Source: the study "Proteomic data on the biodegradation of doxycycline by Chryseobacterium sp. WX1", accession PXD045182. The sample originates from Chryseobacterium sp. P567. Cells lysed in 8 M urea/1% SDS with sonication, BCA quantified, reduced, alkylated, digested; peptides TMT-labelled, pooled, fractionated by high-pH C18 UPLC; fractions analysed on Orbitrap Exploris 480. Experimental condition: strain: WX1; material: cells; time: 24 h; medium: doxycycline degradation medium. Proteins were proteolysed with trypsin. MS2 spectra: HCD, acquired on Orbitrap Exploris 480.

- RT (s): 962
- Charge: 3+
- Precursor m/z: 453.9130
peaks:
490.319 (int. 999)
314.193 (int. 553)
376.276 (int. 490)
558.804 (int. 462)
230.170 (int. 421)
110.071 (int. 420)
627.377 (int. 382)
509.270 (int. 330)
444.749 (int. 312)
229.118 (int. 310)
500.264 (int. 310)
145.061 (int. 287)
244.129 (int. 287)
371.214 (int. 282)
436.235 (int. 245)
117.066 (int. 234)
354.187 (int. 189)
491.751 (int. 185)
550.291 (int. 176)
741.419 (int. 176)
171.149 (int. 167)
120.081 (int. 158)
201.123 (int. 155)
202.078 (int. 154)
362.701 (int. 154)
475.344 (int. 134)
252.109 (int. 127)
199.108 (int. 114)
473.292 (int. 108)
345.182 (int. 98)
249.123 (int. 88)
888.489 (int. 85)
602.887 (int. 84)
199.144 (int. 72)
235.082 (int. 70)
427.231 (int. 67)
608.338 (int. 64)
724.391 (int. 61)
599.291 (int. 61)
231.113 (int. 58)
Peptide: SGVVEFNHNK[TMT6plex]
Reliability: 99%
Not ruled out: none close
Modifications: a TMT 6/10/11-plex tag on K10
Formula: C57[13C]4H95N16[15N]O18
Calculated monoisotopic mass: 1358.7146 Da
Matched intensity: 86%
Peak labels:
y2 490.319
y3++ 314.193
y1 376.276
y7++ 558.804
whole tag 230.170
immonium H 110.071
y3 627.377
y6++ 509.270
y5++ 444.749
int(VE) 229.118
y6-H2O++ 500.264
b2 145.061
b3 244.129
y4++ 371.214
y5-NH3++ 436.235
a2 117.066
y7-NH3++ 550.291
y4 741.419
int(VV-CO) 171.149
immonium F 120.081
int(VE-CO) 201.123
y4-NH3++ 362.701
int(NH) 252.109
y2-NH3 473.292
y5 888.489
int(VV) 199.144
y8++ 608.338
y4-NH3 724.391